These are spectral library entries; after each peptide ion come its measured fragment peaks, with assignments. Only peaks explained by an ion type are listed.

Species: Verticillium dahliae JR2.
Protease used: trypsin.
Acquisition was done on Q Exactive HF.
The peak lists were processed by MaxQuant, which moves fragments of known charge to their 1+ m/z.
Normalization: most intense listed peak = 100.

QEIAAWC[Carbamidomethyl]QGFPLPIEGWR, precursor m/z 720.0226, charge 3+
<peak mz="158.09" i="1"/> y1-NH3
<peak mz="159.09" i="6"/> imm(W)
<peak mz="175.12" i="4"/> y1
<peak mz="183.15" i="15"/> int PL-CO
<peak mz="186.09" i="2"/> int QG
<peak mz="211.14" i="7"/> int PL
<peak mz="230.11" i="1"/> a2
<peak mz="240.10" i="2"/> b2-H2O
<peak mz="241.08" i="2"/> b2-NH3
<peak mz="258.11" i="4"/> b2
<peak mz="289.10" i="7"/> int C[Carbamidomethyl]Q
<peak mz="340.19" i="2"/> int PIE
<peak mz="346.12" i="8"/> int C[Carbamidomethyl]QG
<peak mz="353.18" i="1"/> b3-H2O
<peak mz="354.17" i="6"/> b3-NH3
<peak mz="371.19" i="4"/> b3
<peak mz="397.21" i="1"/> int PIEG
<peak mz="418.22" i="9"/> y3
<peak mz="424.22" i="2"/> b4-H2O
<peak mz="425.20" i="7"/> b4-NH3
<peak mz="442.23" i="2"/> b4
<peak mz="475.18" i="1"/> int WC[Carbamidomethyl]Q
<peak mz="484.27" i="2"/> y8(2+)
<peak mz="495.25" i="4"/> b5-H2O
<peak mz="496.24" i="5"/> b5-NH3
<peak mz="513.27" i="5"/> b5
<peak mz="532.19" i="2"/> int WC[Carbamidomethyl]QG
<peak mz="547.26" i="7"/> y4
<peak mz="583.29" i="1"/> int PIEGW
<peak mz="660.35" i="4"/> y5
<peak mz="681.34" i="2"/> b6-H2O
<peak mz="682.32" i="2"/> b6-NH3
<peak mz="699.35" i="9"/> b6
<peak mz="740.37" i="2"/> y6-NH3
<peak mz="757.40" i="57"/> y6
<peak mz="859.38" i="2"/> b7
<peak mz="870.48" i="5"/> y7
<peak mz="950.51" i="2"/> y8-NH3
<peak mz="967.54" i="100"/> y8
<peak mz="1026.45" i="5"/> b9-H2O
<peak mz="1027.43" i="4"/> b9-NH3
<peak mz="1044.46" i="5"/> b9
<peak mz="1114.61" i="4"/> y9
<peak mz="1171.63" i="9"/> y10
Conf.: 99%